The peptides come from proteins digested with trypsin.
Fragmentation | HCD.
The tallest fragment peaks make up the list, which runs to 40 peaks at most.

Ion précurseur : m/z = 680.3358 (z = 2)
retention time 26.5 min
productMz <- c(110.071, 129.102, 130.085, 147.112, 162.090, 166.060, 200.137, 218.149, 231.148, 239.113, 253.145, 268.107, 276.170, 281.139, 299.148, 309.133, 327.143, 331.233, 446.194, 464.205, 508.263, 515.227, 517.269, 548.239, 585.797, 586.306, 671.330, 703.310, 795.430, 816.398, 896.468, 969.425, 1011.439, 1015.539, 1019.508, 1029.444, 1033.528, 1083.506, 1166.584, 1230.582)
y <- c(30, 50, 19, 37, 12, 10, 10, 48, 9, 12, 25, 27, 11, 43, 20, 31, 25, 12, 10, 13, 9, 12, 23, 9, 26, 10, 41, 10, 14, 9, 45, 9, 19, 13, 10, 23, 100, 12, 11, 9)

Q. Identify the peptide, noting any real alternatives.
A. (+42.01)-FHHTFSTEIAK [almost certain, 99%]

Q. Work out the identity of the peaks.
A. y9 (1033.53) | y1-H2O (129.10) | y2 (218.15) | y8 (896.47) | p-H2O²⁺ (671.33) | y1 (147.11) | b2-H2O (309.13) | immonium H (110.07) | y10²⁺ (585.80) | b2 (327.14) | y9²⁺ (517.27) | b8 (1029.44) | a2 (299.15) | b8-H2O (1011.44) | y1-NH3 (130.09) | y7 (795.43) | b3 (464.21) | y3 (331.23) | a1 (162.09) | b8²⁺ (515.23) | int. HT (239.11) | b3-H2O (446.19) | y2-H2O (200.14) | y9-H2O²⁺ (508.26)